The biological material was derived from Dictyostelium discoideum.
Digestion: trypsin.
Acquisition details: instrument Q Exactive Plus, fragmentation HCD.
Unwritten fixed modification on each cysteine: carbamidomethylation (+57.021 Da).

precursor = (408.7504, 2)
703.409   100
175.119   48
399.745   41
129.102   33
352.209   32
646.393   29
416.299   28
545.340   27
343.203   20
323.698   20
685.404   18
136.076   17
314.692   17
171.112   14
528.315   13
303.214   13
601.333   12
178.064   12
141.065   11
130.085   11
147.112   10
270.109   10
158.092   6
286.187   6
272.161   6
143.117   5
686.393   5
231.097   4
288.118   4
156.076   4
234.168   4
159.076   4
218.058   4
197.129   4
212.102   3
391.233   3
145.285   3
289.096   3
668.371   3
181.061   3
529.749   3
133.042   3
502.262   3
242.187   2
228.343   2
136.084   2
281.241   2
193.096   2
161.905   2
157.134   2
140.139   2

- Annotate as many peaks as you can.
  175.12: y1; 303.21: y2; 416.30: y3; 545.34: y4; 646.39: y5; 323.70: y5 2+; 703.41: y6; 352.21: y6 2+; 171.11: b2; 272.16: b3; 158.09: y1-NH3; 286.19: y2-NH3; 528.32: y4-NH3; 314.69: y5-H2O 2+; 685.40: y6-H2O; 343.20: y6-H2O 2+; 143.12: a2; 399.75: precursor-H2O 2+; 141.07: internal GT-H2O; 159.08: internal GT; 231.10: internal TE; 242.19: internal IK; 270.11: internal GTE-H2O; 288.12: internal GTE

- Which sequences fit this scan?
  #1 IGTEIKR [99%]

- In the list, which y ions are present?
  y1, y2, y3, y4, y5 and y6.